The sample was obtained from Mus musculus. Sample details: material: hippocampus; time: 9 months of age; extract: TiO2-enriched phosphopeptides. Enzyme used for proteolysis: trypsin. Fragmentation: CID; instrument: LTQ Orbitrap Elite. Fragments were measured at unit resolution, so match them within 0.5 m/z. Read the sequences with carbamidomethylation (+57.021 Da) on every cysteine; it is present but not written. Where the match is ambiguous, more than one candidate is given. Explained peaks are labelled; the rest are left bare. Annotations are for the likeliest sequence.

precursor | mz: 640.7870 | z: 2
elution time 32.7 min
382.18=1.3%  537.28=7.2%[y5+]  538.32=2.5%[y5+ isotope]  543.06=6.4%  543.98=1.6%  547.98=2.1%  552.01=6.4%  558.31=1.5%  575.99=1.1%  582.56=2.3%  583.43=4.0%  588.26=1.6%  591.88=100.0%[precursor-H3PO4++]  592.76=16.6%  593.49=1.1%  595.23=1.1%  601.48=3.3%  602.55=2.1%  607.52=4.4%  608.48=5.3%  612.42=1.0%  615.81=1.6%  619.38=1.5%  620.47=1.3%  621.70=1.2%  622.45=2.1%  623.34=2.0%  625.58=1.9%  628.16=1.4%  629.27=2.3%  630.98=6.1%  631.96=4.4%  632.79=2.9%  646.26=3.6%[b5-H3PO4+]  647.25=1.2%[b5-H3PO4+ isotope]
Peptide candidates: {"RRS[+79.9663]PS[+79.9663]PPPAR": "60%"}
Observed mass: 1279.559 Da